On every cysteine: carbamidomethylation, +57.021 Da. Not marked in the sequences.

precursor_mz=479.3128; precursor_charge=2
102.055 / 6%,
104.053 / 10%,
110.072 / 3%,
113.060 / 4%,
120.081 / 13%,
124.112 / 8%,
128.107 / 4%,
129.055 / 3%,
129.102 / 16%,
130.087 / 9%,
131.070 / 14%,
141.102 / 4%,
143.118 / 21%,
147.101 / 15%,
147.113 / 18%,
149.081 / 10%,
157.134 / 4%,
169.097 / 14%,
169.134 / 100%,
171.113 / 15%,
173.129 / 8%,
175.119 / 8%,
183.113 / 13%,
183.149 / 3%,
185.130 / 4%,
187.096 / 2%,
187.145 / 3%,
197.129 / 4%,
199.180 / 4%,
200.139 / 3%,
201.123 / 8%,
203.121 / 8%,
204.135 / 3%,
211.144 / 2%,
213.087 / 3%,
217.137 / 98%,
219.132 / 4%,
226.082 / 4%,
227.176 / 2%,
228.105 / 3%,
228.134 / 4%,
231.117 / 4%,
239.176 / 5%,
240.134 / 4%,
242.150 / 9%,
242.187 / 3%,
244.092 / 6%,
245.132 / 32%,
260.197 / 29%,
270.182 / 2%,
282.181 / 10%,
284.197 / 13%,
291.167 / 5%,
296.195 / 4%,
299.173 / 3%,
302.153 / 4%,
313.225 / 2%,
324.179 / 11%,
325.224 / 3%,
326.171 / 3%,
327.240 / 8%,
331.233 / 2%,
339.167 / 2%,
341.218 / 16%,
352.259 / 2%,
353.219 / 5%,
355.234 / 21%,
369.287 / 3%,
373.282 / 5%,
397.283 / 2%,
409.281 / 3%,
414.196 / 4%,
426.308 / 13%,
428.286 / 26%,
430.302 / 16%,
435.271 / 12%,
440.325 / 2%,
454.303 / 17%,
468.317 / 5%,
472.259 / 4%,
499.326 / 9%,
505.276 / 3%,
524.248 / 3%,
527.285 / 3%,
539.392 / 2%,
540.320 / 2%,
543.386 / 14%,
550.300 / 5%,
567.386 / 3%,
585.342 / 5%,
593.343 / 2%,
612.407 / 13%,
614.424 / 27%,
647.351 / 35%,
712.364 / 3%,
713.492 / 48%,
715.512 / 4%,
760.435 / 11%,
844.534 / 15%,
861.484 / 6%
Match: IMVALGLIK
Confidence: 0.99
Mass error: +1.9 ppm | Bonds covered: 8 of 8 | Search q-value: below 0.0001 | Protein: AAA+ ATPase domain-containing protein (CHLRE_17g747247v5, A0A2K3CS49) | Taxon: Chlamydomonas reinhardtii
Fragment matches: a2 (217.137); y7 (713.492); b2 (245.132); y2 (260.197); y6 (614.424); ALGL internal (355.234); y1 (147.113); y1-18 (129.102); y4 (430.302); VALG internal (341.218); y8 (844.534); y5 (543.386); VAL internal (284.197); immonium M (104.053); ALG internal (242.150); y1-17 (130.087); y3 (373.282); b6 (585.342); MVA internal (302.153); y2-18 (242.187); LGLI internal (397.283)

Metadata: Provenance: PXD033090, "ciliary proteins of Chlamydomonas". Derived from Chlamydomonas reinhardtii. Recorded for this sample: strain: 21gr (CC-1690, mt+); genotype: wild type; material: cilia. Digestion protease: trypsin. MS2 spectra: HCD, acquired on Q Exactive HF.